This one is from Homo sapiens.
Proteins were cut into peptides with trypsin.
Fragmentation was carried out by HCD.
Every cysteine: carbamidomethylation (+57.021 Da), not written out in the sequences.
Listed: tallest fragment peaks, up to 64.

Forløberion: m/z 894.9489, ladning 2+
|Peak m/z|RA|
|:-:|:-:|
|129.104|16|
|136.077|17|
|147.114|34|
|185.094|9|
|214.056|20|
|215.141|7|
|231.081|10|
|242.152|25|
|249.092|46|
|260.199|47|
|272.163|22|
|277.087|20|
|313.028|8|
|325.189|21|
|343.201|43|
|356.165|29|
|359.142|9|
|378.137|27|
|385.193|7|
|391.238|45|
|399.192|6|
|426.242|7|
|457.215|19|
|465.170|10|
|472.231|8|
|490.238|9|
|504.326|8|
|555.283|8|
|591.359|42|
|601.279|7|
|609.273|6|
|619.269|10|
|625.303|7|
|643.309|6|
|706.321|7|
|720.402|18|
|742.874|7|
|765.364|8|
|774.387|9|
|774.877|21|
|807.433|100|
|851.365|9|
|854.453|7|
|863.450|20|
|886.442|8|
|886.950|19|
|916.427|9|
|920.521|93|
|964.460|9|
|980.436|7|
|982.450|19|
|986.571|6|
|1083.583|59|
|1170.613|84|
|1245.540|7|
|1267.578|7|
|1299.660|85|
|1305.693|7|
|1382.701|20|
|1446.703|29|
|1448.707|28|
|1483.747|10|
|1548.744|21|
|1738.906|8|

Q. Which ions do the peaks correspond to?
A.
mz,ion
147.11,y1 +K
260.20,y2 +L
391.24,y3 +M
504.33,y4 +L
591.36,y5 +S
720.40,y6 +E
807.43,y7 +S
920.52,y8 +L
1083.58,y9 +Y
1170.61,y10 +S
1299.66,y11 +E
1446.70,y12 +M(ox)
242.15,b3 +AGI
343.20,b4 +T
490.24,b5 +M(ox)
706.32,b7 +ES
129.10,y1-H2O
1382.70,y12-CH4SO
1483.75,y13-CH4SO
765.36,y13-H2O++
325.19,b4-H2O
472.23,b5-H2O
555.28,b6-CH4SO
851.37,b8-H2O
964.46,b9-H2O
886.44,parent-NH3++
215.14,int. IT
231.08,int. TM(ox)-H2O
249.09,int. TM(ox)
272.16,int. GIT
277.09,int. M(ox)E
378.14,int. TM(ox)E
465.17,int. TM(ox)ES
136.08,imm(Y)

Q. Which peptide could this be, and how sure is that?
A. {"AGITM(ox)ESYLSESLMLK": 0.99}

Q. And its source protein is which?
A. Cyclin-H (CCNH, P51946), residues 224 to 239.

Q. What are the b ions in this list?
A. b3, b4, b5 and b7.

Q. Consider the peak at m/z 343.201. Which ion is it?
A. mz=343.201; ion=b4; description=the first 4 residues (AGIT), charge 1+